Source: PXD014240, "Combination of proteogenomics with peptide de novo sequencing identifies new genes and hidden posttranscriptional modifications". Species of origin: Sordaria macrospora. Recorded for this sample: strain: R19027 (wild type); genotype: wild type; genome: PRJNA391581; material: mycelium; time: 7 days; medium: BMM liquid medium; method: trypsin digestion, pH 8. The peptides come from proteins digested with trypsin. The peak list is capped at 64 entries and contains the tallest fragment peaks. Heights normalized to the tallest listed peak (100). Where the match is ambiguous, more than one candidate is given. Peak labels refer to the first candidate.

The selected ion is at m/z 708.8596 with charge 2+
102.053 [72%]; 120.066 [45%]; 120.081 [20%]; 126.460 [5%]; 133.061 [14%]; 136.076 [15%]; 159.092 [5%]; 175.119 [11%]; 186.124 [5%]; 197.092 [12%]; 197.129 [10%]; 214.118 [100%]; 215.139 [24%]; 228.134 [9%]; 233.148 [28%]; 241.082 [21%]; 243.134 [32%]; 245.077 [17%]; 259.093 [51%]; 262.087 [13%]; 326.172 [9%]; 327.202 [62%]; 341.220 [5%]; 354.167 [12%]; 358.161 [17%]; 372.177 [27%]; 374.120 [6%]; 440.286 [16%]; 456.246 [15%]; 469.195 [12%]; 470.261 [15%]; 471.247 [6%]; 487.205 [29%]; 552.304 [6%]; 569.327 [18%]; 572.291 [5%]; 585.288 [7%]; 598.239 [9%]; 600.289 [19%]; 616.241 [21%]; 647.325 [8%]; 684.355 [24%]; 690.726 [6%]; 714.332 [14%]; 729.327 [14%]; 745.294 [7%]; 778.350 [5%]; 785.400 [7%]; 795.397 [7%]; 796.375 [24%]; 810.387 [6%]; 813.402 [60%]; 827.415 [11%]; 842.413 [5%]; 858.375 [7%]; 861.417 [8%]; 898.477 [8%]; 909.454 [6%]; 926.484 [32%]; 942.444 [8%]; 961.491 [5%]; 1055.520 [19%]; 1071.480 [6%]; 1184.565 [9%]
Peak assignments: 214.118: b2, 327.202: b3, 813.402: b7, 259.093: int(EE), 120.066: y1, 926.484: b8, 243.134: int(LE), 487.205: int(LEDE), 233.148: y2, 372.177: int(EIE), 796.375: b7-NH3, 215.139: y2-H2O, 684.355: b6, 241.082: int(EE-H2O), 1055.520: b9, 569.327: b5, 358.161: int(LED), 245.077: int(ED), 440.286: b4, 470.261: int(NILE), 354.167: int(EIE-H2O), 197.092: b2-NH3, 228.134: int(NI), 1184.565: b10, 785.400: a7, 374.120: int(EDE), 552.304: b5-NH3, 909.454: b8-NH3, 471.247: int(ILED), 341.220: int(NIL), 186.124: a2
Proposed sequence: VNILEDEIEEIT
Reliability: firm
Mods: none | Elemental formula: C61H101N13O25 | Mass error: +1.1 ppm | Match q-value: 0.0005 | Precursor neutral mass: 1415.705 Da | Cleavage: one end was not made by the enzyme